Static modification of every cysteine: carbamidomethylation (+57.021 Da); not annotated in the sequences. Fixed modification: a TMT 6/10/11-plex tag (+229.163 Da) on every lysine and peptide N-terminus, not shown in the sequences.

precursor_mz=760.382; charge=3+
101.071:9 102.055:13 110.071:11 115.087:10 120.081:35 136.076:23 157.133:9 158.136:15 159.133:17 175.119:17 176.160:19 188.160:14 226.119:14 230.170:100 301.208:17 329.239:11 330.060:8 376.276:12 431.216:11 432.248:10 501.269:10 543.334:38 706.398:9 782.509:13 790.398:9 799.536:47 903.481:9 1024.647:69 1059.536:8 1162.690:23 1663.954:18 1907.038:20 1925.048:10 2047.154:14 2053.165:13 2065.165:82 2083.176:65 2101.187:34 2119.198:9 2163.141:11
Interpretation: AMS[+79.9663]TTSISS[+79.9663]PQPGKLR, tentative; or AMST[+79.9663]TSISS[+79.9663]PQPGKLR, doubtful; or AMS[+79.9663]TTSIS[+79.9663]SPQPGKLR, doubtful; or AMSTT[+79.9663]SISS[+79.9663]PQPGKLR, doubtful
Protein: Drebrin-like protein (DBNL, Q9UJU6)
Peak identities for the leading candidate: 101.071 = imm. Q; 175.119 = y1; 230.170 = whole tag; 301.208 = b1; 432.248 = b2; 501.269 = b3-H3PO4; 782.509 = y5-NH3; 790.398 = b6-H3PO4; 799.536 = y5; 903.481 = b7-H3PO4; 1024.647 = y7

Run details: Sample source (organism): Homo sapiens. Conditions of this sample: strain: SPC2 induced pluripotent stem cell line; material: iPSC-derived alveolar epithelial type 2 cells; time: day 113 of differentiation; medium: CK+DCI medium, 3D Matrigel alveolospheres. The proteins underwent trypsin digestion. Acquired on Q Exactive HF-X. Processing: isotope clusters collapsed and converted to charge 1; other peaks left as measured.